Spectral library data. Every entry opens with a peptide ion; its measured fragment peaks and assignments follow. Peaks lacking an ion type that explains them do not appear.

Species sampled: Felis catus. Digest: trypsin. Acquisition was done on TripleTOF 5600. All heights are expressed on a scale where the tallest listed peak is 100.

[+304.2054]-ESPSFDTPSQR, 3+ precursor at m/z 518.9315
175.117 40 y1
286.152 24 y2-NH3
305.212 10 intact tag
373.184 14 y3-NH3
390.212 37 y3
406.254 13 a1
434.253 100 b1
470.235 26 y4-NH3
487.264 95 y4
493.296 22 a2
503.279 37 b2-H2O
588.309 72 y5
685.315 13 y6-H2O
687.359 39 b4-H2O
703.328 32 y6
705.377 30 b4
850.418 24 y7
919.440 16 y8-H2O
967.469 10 b6
How sure: 0.99

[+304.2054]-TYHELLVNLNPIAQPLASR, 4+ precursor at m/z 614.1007
110.072 20 imm. H
136.074 5 imm. Y
158.089 7 y1-NH3
175.117 16 y1
200.137 5 int NL-CO
214.116 5 int VN
228.135 12 int NL
245.126 6 y2-NH3
282.181 11 int PIA
305.212 9 intact tag
316.166 7 y3-NH3
333.188 7 y3
342.176 5 int NLN
406.253 11 b1
410.241 9 int PIAQ
446.276 13 y4
465.759 5 b5-H2O²⁺
525.322 5 y5-H2O
526.300 22 y5-NH3
541.330 5 a2
543.324 82 y5
551.318 10 b2-H2O
638.375 6 y12-H2O²⁺
671.373 24 y6
678.388 11 a3
706.384 30 b3
725.398 11 y7-NH3
742.425 81 y7
751.424 6 b10²⁺
835.417 100 b4
935.542 8 y9-NH3
948.505 95 b5
952.550 32 y9
1033.599 12 a6
1061.585 59 b6
1160.662 22 b7
1246.708 6 a8
1274.724 5 b8
1387.770 19 b9
How sure: 0.99